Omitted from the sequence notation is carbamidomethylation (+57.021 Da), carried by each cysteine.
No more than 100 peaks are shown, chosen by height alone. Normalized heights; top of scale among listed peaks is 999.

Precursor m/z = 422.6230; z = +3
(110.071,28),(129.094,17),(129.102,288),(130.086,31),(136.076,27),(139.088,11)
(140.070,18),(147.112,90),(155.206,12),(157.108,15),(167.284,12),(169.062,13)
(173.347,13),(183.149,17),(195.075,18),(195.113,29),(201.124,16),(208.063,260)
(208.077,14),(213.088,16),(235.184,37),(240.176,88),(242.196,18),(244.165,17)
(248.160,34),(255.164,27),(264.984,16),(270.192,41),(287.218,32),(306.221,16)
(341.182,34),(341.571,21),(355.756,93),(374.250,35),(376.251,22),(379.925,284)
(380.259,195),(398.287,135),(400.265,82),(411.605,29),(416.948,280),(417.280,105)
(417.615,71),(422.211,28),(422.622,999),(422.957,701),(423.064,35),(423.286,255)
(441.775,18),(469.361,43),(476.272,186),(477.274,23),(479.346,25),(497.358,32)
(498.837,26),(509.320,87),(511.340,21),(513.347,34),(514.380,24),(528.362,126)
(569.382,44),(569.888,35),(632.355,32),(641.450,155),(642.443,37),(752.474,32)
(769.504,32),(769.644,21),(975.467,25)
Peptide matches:
1. RLKVQLKRPK, high
PTMs: none
Elemental formula: C57H108N20O12
Precursor error: +1.3 ppm
Intensity explained: 60%
Bonds covered: 8 of 9
Peak assignments: 129.10 is y(1)-18, 130.09 is y(1)-17, 147.11 is y(1), 240.18 is b(4)-18^2, 242.20 is a(2), 244.17 is y(2), 270.19 is b(2), 398.29 is b(3), 400.27 is y(3), 416.95 is prec-17^3, 417.28 is prec-17^3+i, 417.62 is prec-17^3+2i, 422.62 is prec^3, 422.96 is prec^3+i, 469.36 is a(4), 479.35 is b(4)-18, 497.36 is b(4), 498.84 is y(8)^2, 511.34 is y(4)-17, 528.36 is y(4), 641.45 is y(5), 752.47 is y(6)-17, 769.50 is y(6)

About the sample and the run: This one is from Homo sapiens. Digestion protease: trypsin. Which fragmentation method? HCD.